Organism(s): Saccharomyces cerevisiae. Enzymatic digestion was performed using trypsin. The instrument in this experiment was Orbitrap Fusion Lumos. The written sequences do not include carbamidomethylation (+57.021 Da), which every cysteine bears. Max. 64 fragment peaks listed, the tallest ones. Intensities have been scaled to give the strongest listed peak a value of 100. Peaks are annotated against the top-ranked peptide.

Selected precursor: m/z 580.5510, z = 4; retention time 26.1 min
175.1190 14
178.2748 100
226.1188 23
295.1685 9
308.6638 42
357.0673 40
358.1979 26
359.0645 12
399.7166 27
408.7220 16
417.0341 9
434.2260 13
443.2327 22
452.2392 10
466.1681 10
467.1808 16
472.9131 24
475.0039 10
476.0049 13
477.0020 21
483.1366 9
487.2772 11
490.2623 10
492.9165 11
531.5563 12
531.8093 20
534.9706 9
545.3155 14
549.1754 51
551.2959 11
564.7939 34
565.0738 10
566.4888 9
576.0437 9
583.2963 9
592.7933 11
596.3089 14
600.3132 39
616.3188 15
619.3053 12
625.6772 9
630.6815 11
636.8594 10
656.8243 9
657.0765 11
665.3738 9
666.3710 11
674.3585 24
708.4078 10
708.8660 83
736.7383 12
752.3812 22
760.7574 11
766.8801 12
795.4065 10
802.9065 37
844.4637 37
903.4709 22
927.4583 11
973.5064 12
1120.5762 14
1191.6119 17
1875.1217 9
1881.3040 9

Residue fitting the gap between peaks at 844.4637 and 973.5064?
A gap of 129.0427 fits glutamate (E), residue mass 129.0426.

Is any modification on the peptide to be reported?
No, none.

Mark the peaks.
226.1188,int PQ
308.6638,b(5)²⁺
358.1979,b(6)²⁺
399.7166,b(7)-H2O²⁺
408.7220,b(7)²⁺
443.2327,b(8)-H2O²⁺
452.2392,b(8)²⁺
472.9131,y(13)³⁺
487.2772,b(4)
545.3155,y(5)
564.7939,b(10)²⁺
576.0437,precursor-H2O⁴⁺
596.3089,y(11)²⁺
600.3132,b(11)²⁺
616.3188,b(5)
674.3585,y(6)
708.8660,y(13)²⁺
752.3812,y(14)²⁺
766.8801,b(14)²⁺
802.9065,y(15)²⁺
844.4637,y(8)
903.4709,b(8)
973.5064,y(9)
1120.5762,y(10)
1191.6119,y(11)

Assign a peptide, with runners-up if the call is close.
HLVHEVTSPQAFEGLENAGRK
Chance of being right: 99%

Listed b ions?
b4, b5, b6, b7, b8, b10, b11 and b14.

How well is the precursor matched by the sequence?
Expected m/z 580.5515; deviation -0.8 ppm.

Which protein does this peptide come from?
3-isopropylmalate dehydratase (LEU1, P07264), residues 37 to 57.

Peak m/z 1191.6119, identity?
The ion at m/z 1191.6119 is y(11), corresponding to the last 11 residues (AFEGLENAGRK), charge 1+.